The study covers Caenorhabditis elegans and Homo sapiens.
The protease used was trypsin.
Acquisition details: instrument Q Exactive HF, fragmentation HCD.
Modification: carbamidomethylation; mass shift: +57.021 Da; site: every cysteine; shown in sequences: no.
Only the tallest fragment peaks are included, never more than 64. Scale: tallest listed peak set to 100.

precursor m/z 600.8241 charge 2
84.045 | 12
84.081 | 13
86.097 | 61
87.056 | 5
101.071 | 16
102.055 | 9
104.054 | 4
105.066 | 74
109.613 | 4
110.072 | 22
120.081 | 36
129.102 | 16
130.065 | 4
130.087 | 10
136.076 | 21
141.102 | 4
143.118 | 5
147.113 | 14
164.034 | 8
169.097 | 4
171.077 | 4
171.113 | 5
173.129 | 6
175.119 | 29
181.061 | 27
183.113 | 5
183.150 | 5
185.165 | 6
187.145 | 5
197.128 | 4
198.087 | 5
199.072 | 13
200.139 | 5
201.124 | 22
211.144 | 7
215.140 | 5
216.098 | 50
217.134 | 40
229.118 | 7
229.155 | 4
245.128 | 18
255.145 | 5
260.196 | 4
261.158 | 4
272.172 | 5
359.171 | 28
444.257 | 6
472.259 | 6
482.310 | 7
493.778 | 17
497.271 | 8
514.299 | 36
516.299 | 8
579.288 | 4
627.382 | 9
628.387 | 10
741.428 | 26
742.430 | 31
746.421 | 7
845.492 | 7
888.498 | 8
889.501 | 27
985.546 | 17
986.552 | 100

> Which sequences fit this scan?
1. SQPFNLPLER [high]

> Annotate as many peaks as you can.
84.05 is E-H2O immonium, 86.10 is L/I immonium, 87.06 is N immonium, 101.07 is Q immonium, 102.06 is E immonium, 120.08 is F immonium, 175.12 is y1, 198.09 is b2-H2O, 199.07 is b2-NH3, 216.10 is b2, 359.17 is internal PFN, 472.26 is internal PFNL, 497.27 is y4-NH3, 514.30 is y4, 627.38 is y5, 741.43 is y6, 888.50 is y7, 985.55 is y8

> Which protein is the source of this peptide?
Multicopper oxidase (CELE_F21D5.3, Q19687, Caenorhabditis elegans), residues 308 to 317.